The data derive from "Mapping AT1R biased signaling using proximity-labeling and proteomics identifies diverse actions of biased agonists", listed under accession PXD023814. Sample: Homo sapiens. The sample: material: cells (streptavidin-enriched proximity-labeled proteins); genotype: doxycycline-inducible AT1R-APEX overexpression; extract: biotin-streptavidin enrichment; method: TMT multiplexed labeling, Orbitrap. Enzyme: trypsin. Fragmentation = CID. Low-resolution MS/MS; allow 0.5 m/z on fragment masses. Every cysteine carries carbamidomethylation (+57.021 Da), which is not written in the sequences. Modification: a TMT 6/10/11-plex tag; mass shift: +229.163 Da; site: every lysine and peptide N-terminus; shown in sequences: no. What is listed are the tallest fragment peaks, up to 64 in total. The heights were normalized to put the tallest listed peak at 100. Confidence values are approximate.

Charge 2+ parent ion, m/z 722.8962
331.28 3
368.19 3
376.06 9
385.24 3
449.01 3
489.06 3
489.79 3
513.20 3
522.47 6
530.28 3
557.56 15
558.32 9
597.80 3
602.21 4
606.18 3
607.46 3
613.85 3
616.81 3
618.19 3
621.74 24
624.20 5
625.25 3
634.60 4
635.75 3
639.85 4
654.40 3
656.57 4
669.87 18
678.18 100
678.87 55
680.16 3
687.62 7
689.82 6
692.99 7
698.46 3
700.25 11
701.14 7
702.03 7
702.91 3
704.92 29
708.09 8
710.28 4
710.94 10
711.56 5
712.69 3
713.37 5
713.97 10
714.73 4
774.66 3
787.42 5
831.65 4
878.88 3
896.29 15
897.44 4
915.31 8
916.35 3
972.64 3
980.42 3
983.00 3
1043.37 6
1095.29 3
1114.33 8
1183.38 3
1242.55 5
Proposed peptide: IEDLSQQAQLA (prob. 90%)
Error: +0.4 ppm; Source protein: Nascent polypeptide-associated complex subunit alpha (NACA, Q13765); Residues: 128-138; Cleavage: one end was not made by the enzyme; Stretches of unproven order: I1-L4, A8-Q9, L10-A11
Marked peaks:
331.28 3 ?
368.19 3 ?
376.06 9 ?
385.24 3 ?
449.01 3 ?
489.06 3 ?
489.79 3 ?
513.20 3 y5-NH3
522.47 6 ?
530.28 3 y5
557.56 15 ?
558.32 9 ?
597.80 3 ?
602.21 4 ?
606.18 3 ?
607.46 3 ?
613.85 3 ?
616.81 3 ?
618.19 3 ?
621.74 24 ?
624.20 5 ?
625.25 3 ?
634.60 4 ?
635.75 3 ?
639.85 4 ?
654.40 3 ?
656.57 4 ?
669.87 18 ?
678.18 100 ?
678.87 55 ?
680.16 3 ?
687.62 7 ?
689.82 6 ?
692.99 7 ?
698.46 3 ?
700.25 11 b4
701.14 7 ?
702.03 7 ?
702.91 3 ?
704.92 29 ?
708.09 8 ?
710.28 4 ?
710.94 10 ?
711.56 5 ?
712.69 3 ?
713.37 5 ?
713.97 10 parent-H2O²⁺
714.73 4 ?
774.66 3 ?
787.42 5 b5
831.65 4 ?
878.88 3 ?
896.29 15 ?
897.44 4 ?
915.31 8 b6
916.35 3 b6 iso1
972.64 3 ?
980.42 3 ?
983.00 3 ?
1043.37 6 b7
1095.29 3 ?
1114.33 8 ?
1183.38 3 ?
1242.55 5 b9